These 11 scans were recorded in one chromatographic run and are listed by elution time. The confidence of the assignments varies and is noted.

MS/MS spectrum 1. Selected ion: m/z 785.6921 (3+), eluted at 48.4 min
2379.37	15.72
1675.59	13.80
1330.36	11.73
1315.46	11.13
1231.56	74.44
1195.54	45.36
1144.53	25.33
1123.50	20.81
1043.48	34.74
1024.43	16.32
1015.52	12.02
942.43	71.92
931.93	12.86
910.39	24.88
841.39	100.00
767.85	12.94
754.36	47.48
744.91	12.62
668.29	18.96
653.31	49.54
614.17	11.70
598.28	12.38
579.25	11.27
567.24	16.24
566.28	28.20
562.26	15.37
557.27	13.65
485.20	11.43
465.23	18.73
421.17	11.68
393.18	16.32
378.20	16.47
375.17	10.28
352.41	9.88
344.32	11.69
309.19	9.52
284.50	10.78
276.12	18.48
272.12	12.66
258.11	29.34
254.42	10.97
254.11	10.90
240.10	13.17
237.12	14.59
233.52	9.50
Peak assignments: y4+ 378.20; y5+ 465.23; y6+ 566.28; y7+ 653.31; y8+ 754.36; y9+ 841.39; y10+ 942.43; y11+ 1043.48; y12+ 1144.53; y13+ 1231.56; b3+ 276.12; b5+ 567.24; b6+ 668.29; b8+ 910.39; b9+ 1024.43; b10+ 1123.50; b3-H2O+ 258.11; b4-H2O+ 421.17; internal-TYQ-H2O 375.17; internal-TYQ 393.18
Rank 1: SSTYQTNQNVSTTTSTSTSSSGK at M+1 - 99%

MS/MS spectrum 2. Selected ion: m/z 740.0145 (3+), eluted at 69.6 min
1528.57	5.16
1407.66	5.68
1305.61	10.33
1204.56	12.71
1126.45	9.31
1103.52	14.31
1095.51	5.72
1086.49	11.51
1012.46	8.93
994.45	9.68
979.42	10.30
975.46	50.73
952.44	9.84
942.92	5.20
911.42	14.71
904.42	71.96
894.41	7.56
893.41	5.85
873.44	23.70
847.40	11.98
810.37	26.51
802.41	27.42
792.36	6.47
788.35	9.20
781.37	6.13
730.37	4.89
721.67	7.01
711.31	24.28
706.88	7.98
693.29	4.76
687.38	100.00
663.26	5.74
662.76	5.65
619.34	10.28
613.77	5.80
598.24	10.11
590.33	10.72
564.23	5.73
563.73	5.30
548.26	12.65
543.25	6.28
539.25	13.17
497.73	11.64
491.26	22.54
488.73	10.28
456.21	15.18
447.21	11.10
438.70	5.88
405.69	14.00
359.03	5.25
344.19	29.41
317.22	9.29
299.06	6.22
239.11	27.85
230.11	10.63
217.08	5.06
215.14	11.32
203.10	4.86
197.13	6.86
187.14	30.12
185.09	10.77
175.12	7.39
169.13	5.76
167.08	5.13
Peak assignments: y3+ 317.22; y6+ 619.34; y7+ 847.40; y8+ 904.42; y9+ 975.46; y10+ 1103.52; y11+ 1204.56; y12+ 1305.61; b2+ 239.11; b7+ 711.31; b8+ 810.37; b8++ 405.69; b9+ 911.42; b9++ 456.21; b10+ 1012.46; y10-NH3+ 1086.49; y10-H2O++ 543.25; b7-H2O+ 693.29; b8-H2O+ 792.36; b9-H2O+ 893.41; b9-H2O++ 447.21; b10-H2O+ 994.45; b10-H2O++ 497.73; b11-H2O+ 1095.51; b11-H2O++ 548.26; internal-PS-H2O 167.08; internal-PS 185.09; internal-TT 203.10; internal-TQ 230.11; b9-H2O+ iso1 894.41
Rank 1: HTPSSSNVTTTQAGC[Nethylmaleimide]SSQGIK at M+2 - 99%

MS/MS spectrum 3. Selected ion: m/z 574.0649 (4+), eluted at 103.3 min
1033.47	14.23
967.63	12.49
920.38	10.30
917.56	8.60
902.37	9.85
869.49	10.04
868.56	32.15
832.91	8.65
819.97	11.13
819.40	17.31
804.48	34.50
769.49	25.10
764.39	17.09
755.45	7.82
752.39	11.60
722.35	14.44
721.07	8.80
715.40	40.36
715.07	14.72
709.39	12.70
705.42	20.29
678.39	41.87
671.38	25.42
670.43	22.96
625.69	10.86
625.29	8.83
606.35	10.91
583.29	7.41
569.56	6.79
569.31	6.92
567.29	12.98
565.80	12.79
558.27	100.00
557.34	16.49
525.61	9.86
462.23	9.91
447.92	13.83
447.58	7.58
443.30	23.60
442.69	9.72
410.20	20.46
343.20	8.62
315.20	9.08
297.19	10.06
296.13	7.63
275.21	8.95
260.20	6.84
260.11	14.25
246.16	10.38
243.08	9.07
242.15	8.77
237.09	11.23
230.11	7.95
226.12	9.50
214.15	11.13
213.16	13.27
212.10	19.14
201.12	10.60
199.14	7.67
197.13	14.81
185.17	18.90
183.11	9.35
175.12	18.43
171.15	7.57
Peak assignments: y2+ 275.21; y4+ 443.30; y5+ 557.34; y6+ 670.43; y7+ 769.49; y8+ 868.56; y9+ 967.63; y14++ 755.45; y15++ 819.97; y17+++ 625.69; y19+++ 678.39; y20+++ 721.07; b2+ 260.11; b2-NH3+ 243.08; prec-H2O++++ 569.31; prec-NH3++++ 569.56; internal-TGH 296.13; internal-PAK 297.19; internal-DKV 343.20
Rank 1: MQTGHVEVEADKVVVLNPAKK at M+1 - 99%

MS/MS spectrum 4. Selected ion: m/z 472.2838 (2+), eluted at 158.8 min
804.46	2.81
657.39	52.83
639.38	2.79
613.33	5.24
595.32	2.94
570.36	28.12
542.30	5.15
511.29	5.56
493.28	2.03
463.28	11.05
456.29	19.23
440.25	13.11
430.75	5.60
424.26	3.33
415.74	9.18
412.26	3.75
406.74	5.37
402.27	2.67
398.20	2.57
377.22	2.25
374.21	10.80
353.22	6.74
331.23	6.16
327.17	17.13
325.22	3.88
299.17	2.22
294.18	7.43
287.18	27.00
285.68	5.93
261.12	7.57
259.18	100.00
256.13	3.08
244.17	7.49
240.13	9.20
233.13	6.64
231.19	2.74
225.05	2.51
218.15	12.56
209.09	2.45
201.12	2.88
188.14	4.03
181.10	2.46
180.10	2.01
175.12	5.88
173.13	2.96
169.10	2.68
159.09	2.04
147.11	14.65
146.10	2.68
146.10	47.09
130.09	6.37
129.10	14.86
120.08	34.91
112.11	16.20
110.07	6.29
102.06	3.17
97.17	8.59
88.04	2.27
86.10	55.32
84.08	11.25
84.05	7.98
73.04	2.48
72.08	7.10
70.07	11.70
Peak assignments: y1+ 147.11; y2+ 218.15; y3+ 331.23; y4+ 402.27; y6+ 570.36; y6++ 285.68; y7+ 657.39; y8+ 804.46; b2+ 287.18; b3+ 374.21; b5+ 542.30; b6+ 613.33; y1-H2O+ 129.10; y1-NH3+ 130.09; y2-NH3+ 201.12; y7-H2O+ 639.38; b6-H2O+ 595.32; a1+ 112.11; a2+ 259.18; prec-H2O++ 463.28; internal-PA 169.10; internal-PAA 240.13; internal-SPA 256.13; internal-SPAA 327.17; internal-PAAI 353.22; internal-PAAIA 424.26; immonium P 70.07; immonium K-NH3 84.08; immonium L/I 86.10; immonium F 120.08
Rank 1: [Delta:H(2)C(2)]-LFSPAAIAK - 85%

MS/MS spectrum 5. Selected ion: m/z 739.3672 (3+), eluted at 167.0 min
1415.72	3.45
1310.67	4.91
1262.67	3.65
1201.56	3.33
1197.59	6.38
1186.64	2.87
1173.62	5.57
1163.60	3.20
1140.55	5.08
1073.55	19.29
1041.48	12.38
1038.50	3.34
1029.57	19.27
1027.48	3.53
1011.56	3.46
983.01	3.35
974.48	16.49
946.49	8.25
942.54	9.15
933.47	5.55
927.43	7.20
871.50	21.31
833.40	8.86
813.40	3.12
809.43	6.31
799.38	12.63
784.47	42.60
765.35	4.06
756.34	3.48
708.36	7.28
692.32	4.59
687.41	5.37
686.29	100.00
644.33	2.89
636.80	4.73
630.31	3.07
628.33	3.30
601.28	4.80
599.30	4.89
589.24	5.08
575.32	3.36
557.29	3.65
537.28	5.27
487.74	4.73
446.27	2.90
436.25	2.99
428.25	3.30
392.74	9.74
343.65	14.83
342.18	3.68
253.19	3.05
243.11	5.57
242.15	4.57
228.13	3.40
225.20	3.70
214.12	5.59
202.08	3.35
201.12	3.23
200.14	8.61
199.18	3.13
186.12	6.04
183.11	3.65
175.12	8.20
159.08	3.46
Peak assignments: y1+ 175.12; y4+ 589.24; y5+ 686.29; y5++ 343.65; y6+ 799.38; y7+ 927.43; y8+ 1041.48; y9+ 1140.55; b2+ 200.14; b4+ 428.25; b5+ 557.29; b7+ 833.40; b8+ 946.49; b10+ 1173.62; b11++ 644.33; b12+ 1415.72; b12++ 708.36; b2-NH3+ 183.11; internal-VN-CO 186.12; internal-VN 214.12; internal-QV 228.13; internal-LQ 242.15; internal-NQ 243.11; internal-QVN 342.18
Rank 1: AKEVEEFLQVNQIPGC[Nethylmaleimide]ER at M+2 - 99%

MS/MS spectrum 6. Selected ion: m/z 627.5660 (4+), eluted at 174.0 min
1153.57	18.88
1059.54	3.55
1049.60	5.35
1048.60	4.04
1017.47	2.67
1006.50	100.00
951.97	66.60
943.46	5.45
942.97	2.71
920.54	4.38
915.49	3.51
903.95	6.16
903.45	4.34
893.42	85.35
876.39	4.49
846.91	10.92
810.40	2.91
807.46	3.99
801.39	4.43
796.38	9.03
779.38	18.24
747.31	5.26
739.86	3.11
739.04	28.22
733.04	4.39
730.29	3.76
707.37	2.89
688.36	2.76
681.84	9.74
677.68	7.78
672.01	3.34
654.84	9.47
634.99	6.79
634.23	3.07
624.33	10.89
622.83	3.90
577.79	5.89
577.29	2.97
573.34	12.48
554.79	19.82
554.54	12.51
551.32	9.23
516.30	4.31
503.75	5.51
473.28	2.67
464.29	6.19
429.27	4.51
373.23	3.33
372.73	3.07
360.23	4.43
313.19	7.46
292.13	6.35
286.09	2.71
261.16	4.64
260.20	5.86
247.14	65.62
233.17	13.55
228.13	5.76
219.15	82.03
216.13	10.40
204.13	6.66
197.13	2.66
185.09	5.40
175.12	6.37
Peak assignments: y1+ 175.12; y7++ 516.30; y9++ 624.33; y10++ 681.84; y12++ 796.38; y13++ 846.91; y14++ 903.45; y15++ 951.97; y15+++ 634.99; y16+++ 677.68; y17++ 1059.54; y18+++ 739.04; y18++++ 554.54; b3+ 292.13; b9+ 915.49; y15-H2O++ 942.97; y15-NH3++ 943.46; internal-PSK 313.19; internal-IFV 360.23; y18++++ iso1 554.79; y14++ iso1 903.95
Rank 1: SGFPSKPITNDDTDRIFVC[Nethylmaleimide]LR at M+1 - 99%

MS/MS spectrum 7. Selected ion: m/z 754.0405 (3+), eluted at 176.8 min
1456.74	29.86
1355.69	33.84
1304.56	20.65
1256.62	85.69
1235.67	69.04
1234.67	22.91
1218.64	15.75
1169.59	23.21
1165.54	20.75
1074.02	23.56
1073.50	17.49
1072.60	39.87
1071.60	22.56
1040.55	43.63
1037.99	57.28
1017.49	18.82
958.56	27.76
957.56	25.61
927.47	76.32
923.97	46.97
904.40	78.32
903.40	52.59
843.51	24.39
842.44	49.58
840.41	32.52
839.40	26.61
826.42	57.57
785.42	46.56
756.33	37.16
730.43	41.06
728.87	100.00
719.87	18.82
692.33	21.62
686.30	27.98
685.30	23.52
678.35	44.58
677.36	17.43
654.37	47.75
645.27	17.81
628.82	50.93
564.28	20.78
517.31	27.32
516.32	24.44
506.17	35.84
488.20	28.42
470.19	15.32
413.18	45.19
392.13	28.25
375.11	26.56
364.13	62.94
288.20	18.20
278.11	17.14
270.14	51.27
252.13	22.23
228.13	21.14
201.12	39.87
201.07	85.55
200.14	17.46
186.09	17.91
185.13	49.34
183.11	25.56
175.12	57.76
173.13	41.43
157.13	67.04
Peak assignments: y1+ 175.12; y4+ 517.31; y5+ 654.37; y7+ 826.42; y8+ 927.47; y9+ 1040.55; y10+ 1169.59; y11+ 1256.62; y11++ 628.82; y12+ 1355.69; y12++ 678.35; y13+ 1456.74; y13++ 728.87; y14++ 785.42; y15++ 842.44; y16++ 923.97; y17++ 1037.99; y17+++ 692.33; b2+ 185.13; b3+ 413.18; y13-H2O++ 719.87; a2+ 157.13; internal-TV-CO 173.13; internal-TV-H2O 183.11; internal-NL-CO 200.14; internal-TV 201.12; internal-NL 228.13; internal-YN 278.11; internal-C[Nethylmaleimide]Y-CO 364.13; internal-C[Nethylmaleimide]Y 392.13; internal-C[Nethylmaleimide]YN 506.17
Rank 1: LAC[Nethylmaleimide]YNLTVSELTGDHQLTR at M+1 - 99%

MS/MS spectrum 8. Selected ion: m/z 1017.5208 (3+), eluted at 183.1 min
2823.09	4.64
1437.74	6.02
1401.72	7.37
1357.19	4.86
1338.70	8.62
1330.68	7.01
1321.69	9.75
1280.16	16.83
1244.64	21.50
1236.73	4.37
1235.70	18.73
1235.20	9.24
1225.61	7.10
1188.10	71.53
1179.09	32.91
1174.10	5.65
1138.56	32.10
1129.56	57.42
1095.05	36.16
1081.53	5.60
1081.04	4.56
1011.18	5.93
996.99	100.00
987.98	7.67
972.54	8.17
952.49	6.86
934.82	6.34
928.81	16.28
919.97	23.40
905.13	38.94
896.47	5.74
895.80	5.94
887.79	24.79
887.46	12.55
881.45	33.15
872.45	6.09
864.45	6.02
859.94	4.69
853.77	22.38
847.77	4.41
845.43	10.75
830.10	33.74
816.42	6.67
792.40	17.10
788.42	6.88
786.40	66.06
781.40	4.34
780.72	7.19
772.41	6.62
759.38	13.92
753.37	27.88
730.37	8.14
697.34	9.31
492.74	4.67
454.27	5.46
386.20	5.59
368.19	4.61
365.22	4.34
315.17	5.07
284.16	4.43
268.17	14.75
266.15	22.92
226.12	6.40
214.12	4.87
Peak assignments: b8++ 492.74; b10+ 1225.61; b11+ 1338.70; b14++ 845.43; b17++ 996.99; b19++ 1095.05; b20++ 1138.56; b21++ 1188.10; b22++ 1244.64; b23++ 1280.16; b24++ 1330.68; b26++ 1401.72; b17-H2O++ 987.98; b20-H2O++ 1129.56; b21-H2O++ 1179.09; b25-H2O++ 1357.19; prec-H2O+++ 1011.18; internal-AAA 214.12; internal-PVS-H2O 266.15; internal-PVS 284.16; internal-ATAA 315.17
Rank 1: LRAEEEQQQLIHVDSSEPVSVLATAAAAS at M+1 - 90%

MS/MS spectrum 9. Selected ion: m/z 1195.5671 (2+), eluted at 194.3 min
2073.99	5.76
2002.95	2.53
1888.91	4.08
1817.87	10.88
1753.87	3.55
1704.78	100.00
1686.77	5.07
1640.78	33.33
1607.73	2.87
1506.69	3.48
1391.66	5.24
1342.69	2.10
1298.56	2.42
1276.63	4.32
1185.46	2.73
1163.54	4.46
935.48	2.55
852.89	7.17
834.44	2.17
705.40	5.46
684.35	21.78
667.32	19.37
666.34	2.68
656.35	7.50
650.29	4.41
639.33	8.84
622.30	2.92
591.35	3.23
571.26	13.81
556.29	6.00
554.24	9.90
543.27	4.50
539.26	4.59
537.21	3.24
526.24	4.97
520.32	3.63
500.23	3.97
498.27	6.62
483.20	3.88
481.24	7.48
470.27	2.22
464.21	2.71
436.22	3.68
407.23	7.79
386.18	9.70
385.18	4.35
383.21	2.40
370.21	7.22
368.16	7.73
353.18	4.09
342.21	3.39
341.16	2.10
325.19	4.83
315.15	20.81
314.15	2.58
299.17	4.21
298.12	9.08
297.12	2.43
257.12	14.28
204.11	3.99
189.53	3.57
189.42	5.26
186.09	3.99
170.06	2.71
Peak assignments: y3+ 407.23; y4+ 520.32; y5+ 591.35; y6+ 705.40; y7+ 834.44; y8+ 935.48; y9+ 1163.54; y10+ 1276.63; y11+ 1391.66; y12+ 1506.69; y13+ 1607.73; y14+ 1704.78; y14++ 852.89; y15+ 1817.87; y16+ 1888.91; y17+ 2002.95; y18+ 2073.99; b2+ 315.15; b3+ 386.18; b4+ 500.23; b5+ 571.26; b6+ 684.35; y14-CH4SO+ 1640.78; y14-H2O+ 1686.77; y15-CH4SO+ 1753.87; b2-NH3+ 298.12; b4-NH3+ 483.20; b5-NH3+ 554.24; b6-H2O+ 666.34; b6-NH3+ 667.32; a5+ 543.27; a6+ 656.35; internal-AN 186.09; internal-ANA 257.12; internal-NAL 299.17; internal-QAN 314.15; internal-ANAL 370.21; internal-QANA 385.18
Rank 1: WQANALPTDDLC[Nethylmaleimide]TENAIM[Oxidation]LK at M+2 - 99%

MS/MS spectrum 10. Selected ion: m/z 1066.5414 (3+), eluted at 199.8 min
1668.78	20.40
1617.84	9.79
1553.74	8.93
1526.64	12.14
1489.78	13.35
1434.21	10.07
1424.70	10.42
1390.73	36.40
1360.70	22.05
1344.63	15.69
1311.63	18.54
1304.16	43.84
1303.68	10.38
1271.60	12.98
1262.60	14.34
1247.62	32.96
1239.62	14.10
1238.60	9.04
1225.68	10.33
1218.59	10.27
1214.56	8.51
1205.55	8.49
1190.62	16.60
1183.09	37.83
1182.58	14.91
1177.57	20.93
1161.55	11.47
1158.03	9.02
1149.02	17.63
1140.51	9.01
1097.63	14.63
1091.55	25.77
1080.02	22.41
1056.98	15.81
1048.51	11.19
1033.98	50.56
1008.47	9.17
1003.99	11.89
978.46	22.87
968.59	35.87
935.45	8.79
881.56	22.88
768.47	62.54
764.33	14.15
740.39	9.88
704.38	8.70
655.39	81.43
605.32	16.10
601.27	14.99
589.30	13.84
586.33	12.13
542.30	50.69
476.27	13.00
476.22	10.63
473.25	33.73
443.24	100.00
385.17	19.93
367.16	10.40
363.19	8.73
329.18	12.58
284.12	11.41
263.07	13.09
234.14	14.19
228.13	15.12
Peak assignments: y4+ 443.24; y5+ 542.30; y6+ 655.39; y7+ 768.47; y8+ 881.56; y9+ 968.59; y10+ 1097.63; y20++ 1183.09; y21++ 1247.62; y22++ 1304.16; y23++ 1360.70; y24++ 1434.21; b2+ 228.13; b3+ 329.18; b4+ 476.22; b5+ 589.30; b10+ 1344.63; b19++ 1158.03; b20++ 1214.56; b19-H2O++ 1149.02; b21-NH3++ 1262.60
Rank 1: LNTM[Oxidation]LLEC[Nethylmaleimide]ERPALETDQESLIIVPNGR at M+2 - 99%

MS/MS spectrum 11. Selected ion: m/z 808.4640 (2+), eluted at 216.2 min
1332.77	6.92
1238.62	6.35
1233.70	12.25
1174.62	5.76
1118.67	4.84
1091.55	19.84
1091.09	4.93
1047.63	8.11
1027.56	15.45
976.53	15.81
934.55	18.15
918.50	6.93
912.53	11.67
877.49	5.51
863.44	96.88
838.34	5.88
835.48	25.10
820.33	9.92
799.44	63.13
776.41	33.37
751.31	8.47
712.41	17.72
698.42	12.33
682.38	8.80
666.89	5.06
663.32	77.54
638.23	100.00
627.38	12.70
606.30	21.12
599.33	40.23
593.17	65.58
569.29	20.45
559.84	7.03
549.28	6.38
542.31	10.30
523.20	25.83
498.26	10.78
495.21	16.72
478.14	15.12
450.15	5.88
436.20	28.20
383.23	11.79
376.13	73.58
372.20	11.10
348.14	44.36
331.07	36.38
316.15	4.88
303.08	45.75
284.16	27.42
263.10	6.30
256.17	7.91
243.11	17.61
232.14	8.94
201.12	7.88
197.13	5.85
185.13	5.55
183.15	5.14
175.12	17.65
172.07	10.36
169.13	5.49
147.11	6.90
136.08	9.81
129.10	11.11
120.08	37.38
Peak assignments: y1+ 175.12; y5+ 627.38; y6+ 698.42; y7+ 835.48; y8+ 934.55; y9+ 1047.63; y10+ 1118.67; y10++ 559.84; y11+ 1233.70; y12+ 1332.77; y12++ 666.89; b3+ 284.16; b4+ 383.23; b5+ 498.26; b6+ 569.29; b7+ 682.38; b9+ 918.50; a3+ 256.17
Rank 1: [Acetyl]-GAIVDAIVHAPELIR - 65%

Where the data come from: Sample organism: Drosophila melanogaster. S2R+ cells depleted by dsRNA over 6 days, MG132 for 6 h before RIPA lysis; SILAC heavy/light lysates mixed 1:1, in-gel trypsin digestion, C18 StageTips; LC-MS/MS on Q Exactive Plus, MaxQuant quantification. Recorded for this sample: strain: S2R+; material: cells; genotype: control knockdown (lacZ dsRNA). Enzyme used for proteolysis: trypsin. Acquisition details: instrument Q Exactive Plus, fragmentation HCD.